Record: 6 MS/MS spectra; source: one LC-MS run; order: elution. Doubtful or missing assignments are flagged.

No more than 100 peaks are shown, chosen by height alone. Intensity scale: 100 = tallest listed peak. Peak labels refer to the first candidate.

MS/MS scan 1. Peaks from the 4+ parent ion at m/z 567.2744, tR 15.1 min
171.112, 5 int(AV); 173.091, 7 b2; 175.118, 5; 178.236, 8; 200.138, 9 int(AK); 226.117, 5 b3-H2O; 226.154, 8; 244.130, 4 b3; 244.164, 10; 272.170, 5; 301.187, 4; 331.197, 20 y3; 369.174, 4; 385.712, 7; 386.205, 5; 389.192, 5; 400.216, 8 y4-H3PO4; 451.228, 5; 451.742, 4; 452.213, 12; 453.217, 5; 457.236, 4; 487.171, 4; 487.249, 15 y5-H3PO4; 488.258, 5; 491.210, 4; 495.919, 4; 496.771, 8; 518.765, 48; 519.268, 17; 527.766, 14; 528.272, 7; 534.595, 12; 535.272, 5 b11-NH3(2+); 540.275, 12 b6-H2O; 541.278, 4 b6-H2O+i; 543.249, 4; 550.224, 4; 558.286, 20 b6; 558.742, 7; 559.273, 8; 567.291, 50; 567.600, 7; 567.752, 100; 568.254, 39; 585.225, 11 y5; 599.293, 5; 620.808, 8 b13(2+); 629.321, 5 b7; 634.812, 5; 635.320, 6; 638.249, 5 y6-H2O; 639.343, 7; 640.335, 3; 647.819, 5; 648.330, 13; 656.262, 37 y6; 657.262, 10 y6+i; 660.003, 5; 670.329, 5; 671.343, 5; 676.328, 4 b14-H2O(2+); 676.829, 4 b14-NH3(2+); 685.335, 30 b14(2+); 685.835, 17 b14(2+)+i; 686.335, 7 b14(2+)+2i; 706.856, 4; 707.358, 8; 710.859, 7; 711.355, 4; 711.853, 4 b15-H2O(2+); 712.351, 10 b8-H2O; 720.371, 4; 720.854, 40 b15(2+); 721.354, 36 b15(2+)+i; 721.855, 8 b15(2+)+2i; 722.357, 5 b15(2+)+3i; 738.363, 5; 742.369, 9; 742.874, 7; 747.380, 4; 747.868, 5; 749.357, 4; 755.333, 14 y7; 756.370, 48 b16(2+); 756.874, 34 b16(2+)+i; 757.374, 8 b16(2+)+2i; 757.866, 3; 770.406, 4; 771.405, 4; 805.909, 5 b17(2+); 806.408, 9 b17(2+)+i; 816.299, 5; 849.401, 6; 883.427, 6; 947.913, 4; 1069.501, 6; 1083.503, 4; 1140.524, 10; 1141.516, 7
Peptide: TAAKGEATAERPGEAAVASS[+79.9663]PSK
ID confidence: secure, 98%

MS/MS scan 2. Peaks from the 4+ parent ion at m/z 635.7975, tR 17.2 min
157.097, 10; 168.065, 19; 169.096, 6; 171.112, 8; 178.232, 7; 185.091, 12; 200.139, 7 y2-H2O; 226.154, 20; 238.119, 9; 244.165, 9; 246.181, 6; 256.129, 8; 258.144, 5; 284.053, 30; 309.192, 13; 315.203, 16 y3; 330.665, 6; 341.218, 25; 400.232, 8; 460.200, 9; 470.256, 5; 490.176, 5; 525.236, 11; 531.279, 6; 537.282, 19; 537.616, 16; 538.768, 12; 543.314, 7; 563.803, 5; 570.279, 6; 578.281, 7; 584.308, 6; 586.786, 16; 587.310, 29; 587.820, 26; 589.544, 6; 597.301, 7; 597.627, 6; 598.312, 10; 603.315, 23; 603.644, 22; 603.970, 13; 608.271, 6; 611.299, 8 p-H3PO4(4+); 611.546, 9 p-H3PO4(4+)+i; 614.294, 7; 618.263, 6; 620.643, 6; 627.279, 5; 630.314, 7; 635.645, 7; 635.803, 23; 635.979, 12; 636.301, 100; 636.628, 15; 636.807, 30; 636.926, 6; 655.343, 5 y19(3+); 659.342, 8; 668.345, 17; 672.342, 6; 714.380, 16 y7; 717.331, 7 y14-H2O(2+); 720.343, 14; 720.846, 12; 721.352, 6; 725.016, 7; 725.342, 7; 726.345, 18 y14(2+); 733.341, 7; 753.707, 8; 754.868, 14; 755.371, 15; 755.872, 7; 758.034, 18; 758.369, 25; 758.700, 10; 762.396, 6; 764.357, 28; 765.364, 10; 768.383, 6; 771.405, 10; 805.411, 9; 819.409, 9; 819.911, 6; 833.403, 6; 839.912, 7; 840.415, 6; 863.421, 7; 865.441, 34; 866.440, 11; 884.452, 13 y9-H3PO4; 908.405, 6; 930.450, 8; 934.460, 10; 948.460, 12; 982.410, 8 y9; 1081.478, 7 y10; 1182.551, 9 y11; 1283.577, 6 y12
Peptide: SGAPS[+79.9663]PLSKSPPATTVTS[+79.9663]PNSTPAK
ID confidence: uncertain, 40%
Alternatives: SGAPSPLSKS[+79.9663]PPATTVTS[+79.9663]PNSTPAK [outside chance, 25%]; SGAPSPLS[+79.9663]KSPPATTVTS[+79.9663]PNSTPAK [outside chance, 5%]; SGAPS[+79.9663]PLSKSPPATTVT[+79.9663]SPNSTPAK [outside chance, 5%]

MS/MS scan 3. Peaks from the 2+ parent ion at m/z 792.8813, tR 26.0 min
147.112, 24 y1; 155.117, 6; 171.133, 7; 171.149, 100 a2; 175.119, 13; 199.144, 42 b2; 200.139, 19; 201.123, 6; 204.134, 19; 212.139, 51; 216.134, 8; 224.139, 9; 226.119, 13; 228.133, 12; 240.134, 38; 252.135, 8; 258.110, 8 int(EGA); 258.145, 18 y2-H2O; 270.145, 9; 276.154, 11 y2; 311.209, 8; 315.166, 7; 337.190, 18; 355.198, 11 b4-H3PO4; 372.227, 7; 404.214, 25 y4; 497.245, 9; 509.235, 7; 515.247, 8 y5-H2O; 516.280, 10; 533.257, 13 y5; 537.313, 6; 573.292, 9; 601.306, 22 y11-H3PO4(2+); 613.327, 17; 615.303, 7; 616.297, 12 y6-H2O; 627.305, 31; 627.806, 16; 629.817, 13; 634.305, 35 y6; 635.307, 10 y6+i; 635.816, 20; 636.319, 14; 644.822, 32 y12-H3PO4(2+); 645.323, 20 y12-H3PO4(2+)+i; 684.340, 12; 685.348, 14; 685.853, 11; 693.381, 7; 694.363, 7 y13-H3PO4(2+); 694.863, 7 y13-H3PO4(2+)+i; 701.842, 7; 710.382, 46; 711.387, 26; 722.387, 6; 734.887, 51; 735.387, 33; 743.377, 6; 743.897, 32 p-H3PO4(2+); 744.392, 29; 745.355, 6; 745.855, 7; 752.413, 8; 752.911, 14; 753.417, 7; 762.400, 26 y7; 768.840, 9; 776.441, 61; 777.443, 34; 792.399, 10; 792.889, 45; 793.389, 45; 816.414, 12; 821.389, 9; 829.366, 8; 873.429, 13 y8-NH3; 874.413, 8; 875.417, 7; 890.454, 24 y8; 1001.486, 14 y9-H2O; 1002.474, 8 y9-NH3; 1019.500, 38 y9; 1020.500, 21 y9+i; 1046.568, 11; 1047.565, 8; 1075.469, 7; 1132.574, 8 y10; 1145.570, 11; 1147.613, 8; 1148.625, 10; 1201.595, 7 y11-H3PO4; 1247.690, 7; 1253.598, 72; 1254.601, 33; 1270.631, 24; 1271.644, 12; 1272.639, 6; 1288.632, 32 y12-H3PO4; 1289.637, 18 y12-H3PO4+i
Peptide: VVSS[+79.9663]IEQKTEGAEK
ID confidence: probable, 85%
Alternatives: VVS[+79.9663]SIEQKTEGAEK [outside chance, 10%]

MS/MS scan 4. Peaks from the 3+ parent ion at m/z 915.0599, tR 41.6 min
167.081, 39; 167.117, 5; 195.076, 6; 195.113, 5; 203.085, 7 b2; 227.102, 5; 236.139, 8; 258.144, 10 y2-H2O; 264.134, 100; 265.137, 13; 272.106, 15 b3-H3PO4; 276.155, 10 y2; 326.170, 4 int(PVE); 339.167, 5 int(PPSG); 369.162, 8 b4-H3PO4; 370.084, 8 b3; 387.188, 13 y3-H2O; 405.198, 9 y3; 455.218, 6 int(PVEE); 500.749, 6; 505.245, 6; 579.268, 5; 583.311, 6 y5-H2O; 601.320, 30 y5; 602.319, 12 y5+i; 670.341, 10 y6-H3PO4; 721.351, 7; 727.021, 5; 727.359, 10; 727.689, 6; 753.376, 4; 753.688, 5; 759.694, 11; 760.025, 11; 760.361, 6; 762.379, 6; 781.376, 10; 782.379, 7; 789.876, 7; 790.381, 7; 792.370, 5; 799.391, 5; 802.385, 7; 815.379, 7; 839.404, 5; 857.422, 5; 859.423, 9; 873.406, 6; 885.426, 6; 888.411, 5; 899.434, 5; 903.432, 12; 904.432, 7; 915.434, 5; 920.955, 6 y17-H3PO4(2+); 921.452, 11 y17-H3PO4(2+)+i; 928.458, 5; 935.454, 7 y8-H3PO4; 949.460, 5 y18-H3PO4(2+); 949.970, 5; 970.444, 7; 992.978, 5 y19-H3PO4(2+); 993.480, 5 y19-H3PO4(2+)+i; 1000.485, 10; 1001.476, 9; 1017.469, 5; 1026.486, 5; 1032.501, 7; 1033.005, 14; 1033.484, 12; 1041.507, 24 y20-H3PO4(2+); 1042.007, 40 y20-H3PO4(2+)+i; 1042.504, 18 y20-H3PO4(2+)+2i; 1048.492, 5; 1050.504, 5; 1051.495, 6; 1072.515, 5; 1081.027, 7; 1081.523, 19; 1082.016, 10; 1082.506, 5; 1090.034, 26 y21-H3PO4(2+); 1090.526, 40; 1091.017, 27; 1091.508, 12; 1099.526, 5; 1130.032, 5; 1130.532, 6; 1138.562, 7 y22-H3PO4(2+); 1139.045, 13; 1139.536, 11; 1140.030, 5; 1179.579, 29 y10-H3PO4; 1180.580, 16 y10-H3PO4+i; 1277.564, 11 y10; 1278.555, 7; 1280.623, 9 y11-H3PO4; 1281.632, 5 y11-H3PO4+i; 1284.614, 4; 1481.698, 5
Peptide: MAS[+79.9663]PPPSGPPSAAHTPFHQS[+79.9663]PVEEK
ID confidence: secure, 99%

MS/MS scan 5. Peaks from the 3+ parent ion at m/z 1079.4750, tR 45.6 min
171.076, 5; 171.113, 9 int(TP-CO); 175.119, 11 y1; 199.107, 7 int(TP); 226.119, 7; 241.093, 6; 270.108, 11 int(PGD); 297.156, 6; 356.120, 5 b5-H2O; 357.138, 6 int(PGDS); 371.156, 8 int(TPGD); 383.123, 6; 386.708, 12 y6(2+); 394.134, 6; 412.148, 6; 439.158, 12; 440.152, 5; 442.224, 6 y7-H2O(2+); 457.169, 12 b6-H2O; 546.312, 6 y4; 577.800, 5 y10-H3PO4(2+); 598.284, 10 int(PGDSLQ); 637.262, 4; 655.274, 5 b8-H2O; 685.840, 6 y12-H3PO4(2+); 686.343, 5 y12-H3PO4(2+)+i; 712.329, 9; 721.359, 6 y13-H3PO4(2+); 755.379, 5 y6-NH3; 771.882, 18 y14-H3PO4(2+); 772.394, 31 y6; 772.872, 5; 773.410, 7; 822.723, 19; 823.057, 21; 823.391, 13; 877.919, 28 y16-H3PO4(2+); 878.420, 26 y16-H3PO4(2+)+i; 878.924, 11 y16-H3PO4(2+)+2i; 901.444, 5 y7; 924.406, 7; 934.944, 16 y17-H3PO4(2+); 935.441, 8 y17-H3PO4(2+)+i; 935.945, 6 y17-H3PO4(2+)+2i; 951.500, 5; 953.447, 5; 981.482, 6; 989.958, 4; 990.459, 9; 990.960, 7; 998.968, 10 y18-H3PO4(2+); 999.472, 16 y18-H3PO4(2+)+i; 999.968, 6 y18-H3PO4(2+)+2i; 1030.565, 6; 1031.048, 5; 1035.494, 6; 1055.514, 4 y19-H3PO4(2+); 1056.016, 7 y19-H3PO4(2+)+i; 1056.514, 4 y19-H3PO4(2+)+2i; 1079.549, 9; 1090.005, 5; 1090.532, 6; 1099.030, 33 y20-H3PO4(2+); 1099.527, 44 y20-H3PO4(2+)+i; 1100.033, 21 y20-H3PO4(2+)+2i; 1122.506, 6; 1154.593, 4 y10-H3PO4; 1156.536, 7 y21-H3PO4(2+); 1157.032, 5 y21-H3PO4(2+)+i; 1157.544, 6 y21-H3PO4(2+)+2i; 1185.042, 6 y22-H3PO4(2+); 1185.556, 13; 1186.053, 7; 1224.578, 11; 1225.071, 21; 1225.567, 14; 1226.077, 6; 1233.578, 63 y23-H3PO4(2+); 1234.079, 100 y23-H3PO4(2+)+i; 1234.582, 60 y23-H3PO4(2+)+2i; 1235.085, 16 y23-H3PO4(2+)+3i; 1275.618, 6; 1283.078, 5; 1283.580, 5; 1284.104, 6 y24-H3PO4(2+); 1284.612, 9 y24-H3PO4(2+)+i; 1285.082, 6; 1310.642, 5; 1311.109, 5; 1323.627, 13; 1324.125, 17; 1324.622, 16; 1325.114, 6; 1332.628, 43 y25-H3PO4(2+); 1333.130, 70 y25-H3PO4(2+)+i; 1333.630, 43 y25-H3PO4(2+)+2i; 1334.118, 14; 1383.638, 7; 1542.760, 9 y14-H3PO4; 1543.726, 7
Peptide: GDGGSTPTPGDSLQNPDTASEALS[+79.9663]EPESQRR
ID confidence: uncertain, 60%
Alternatives: GDGGSTPTPGDSLQNPDTAS[+79.9663]EALSEPESQRR [outside chance, 35%]

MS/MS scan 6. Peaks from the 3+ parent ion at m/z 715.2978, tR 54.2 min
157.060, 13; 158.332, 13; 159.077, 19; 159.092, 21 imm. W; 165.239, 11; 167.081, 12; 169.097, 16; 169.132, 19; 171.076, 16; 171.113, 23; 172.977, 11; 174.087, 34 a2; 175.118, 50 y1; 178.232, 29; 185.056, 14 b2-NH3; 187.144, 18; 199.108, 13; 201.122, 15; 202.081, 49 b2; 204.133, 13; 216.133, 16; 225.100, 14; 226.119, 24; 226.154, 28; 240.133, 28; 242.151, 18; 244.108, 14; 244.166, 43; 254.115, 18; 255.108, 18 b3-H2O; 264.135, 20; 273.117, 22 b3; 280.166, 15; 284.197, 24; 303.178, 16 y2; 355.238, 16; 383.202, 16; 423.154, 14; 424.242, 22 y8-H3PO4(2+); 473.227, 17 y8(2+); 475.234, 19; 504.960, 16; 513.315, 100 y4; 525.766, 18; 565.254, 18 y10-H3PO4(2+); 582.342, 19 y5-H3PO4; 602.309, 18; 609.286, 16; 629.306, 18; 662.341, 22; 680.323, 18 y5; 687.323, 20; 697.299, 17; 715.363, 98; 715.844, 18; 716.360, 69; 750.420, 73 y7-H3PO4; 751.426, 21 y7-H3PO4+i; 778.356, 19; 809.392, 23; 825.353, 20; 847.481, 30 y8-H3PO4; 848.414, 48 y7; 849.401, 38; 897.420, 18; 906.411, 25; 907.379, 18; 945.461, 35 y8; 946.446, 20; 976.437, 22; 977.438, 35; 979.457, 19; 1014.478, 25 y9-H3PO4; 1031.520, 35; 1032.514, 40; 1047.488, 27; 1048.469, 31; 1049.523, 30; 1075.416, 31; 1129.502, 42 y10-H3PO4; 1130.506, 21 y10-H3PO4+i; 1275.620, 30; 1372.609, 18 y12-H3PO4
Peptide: NSAGGTSVGWDS[+79.9663]PPAS[+79.9663]PLQR
ID confidence: secure, 99%

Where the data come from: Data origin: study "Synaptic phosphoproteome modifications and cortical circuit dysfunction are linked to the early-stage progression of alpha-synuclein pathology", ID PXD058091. The sample analysed here came from Mus musculus. Experimental condition: strain: C57; material: sensorimotor cortex homogenate; treatment: alpha-synuclein preformed fibrils; time: 3 months post-injection; extract: phosphopeptide enrichment (PolyMAC). The peptides result from digestion with trypsin. Instrument and fragmentation method: Orbitrap Fusion Lumos, HCD.